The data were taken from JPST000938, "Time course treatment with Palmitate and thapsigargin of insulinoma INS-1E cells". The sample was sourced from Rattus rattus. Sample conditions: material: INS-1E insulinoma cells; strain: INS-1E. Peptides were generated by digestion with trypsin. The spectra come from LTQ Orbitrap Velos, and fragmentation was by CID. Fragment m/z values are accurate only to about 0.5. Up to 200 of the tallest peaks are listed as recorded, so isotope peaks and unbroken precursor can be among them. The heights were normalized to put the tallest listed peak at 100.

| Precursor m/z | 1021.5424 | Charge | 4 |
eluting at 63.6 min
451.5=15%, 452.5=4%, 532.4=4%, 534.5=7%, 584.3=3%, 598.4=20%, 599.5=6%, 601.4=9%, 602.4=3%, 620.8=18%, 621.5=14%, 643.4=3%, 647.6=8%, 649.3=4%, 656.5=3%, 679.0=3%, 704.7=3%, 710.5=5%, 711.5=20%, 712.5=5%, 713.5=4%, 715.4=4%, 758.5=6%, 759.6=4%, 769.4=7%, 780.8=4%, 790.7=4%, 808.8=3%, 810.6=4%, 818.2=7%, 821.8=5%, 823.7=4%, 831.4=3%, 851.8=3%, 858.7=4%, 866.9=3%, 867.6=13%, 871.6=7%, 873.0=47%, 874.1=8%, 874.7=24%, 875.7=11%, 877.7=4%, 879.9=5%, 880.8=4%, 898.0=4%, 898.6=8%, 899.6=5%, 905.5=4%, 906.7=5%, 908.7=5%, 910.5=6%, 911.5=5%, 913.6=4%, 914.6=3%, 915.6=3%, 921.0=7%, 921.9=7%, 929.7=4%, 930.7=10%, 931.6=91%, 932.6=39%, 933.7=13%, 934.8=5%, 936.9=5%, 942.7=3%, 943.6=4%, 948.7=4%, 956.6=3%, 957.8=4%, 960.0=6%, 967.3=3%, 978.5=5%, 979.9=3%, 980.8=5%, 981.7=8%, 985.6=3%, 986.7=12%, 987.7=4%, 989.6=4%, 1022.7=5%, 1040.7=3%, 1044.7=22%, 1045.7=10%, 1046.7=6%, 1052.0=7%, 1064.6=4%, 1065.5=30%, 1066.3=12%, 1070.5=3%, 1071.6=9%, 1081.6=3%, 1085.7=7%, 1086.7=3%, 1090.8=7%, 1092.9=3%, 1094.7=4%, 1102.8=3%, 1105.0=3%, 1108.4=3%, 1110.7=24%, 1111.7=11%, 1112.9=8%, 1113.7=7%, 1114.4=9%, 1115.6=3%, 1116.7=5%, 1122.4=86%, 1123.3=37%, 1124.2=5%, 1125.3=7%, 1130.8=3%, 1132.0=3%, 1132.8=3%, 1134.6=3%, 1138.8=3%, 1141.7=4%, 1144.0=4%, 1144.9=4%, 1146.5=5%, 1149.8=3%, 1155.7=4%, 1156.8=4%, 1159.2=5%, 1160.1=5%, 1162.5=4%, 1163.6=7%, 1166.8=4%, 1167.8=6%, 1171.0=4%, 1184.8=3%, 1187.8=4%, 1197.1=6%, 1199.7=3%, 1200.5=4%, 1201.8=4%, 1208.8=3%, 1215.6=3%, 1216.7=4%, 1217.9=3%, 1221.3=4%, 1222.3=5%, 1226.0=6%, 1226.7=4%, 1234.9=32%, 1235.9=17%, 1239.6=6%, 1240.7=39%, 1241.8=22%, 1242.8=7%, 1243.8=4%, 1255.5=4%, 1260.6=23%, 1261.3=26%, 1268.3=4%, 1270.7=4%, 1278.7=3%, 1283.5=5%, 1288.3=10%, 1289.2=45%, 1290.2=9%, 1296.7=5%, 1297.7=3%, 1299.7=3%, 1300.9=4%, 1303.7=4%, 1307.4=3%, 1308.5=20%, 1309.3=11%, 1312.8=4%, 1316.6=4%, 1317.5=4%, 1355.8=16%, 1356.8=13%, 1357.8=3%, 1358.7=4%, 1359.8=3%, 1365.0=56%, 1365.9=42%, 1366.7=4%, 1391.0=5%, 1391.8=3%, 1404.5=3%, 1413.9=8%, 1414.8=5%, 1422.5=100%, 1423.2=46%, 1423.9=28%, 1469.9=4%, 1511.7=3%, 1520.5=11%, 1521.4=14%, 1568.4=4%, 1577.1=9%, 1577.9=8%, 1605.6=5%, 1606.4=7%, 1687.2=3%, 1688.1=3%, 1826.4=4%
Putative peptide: [+304.2054]-YTSIELVGEM[+15.9949]SEVVDRNPQFLDPVLGYLM[+15.9949]K[+304.2054]
Assignment confidence: 90%
Molecular formula: C169[13C]14H292N42[15N]2O56S2; Calculated mass: 4082.1206 Da; Precursor mass error: +4.9 ppm; Bond coverage: 16 of 29; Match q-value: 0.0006; Neutral mass: 4082.140 Da; Stretches of unproven order: Y1-E5, L6-V7, M10-R16, P18-Q19, P23-V24
Peak identities: 451.5 [y1]; 452.5 [y1 iso1]; 598.4 [y2]; 599.5 [y2 iso1]; 711.5 [y3]; 712.5 [y3 iso1]; 874.7 [y4]; 875.7 [y4 iso1]; 898.6 [b5]; 899.6 [b5 iso1]; 931.6 [y5]; 932.6 [y5 iso1]; 1044.7 [y6]; 1045.7 [y6 iso1]; 1065.5 [b16²⁺]; 1110.7 [b7]; 1111.7 [b7 iso1]; 1122.4 [b17²⁺]; 1149.8 [b8-H2O]; 1167.8 [b8]; 1234.9 [b19²⁺]; 1240.7 [y8]; 1241.8 [y8 iso1]; 1296.7 [b9]; 1297.7 [b9 iso1]; 1308.5 [b20²⁺]; 1355.8 [y9]; 1356.8 [y9 iso1]; 1365.0 [b21²⁺]; 1422.5 [b22²⁺]; 1520.5 [b24²⁺]; 1577.1 [b25²⁺]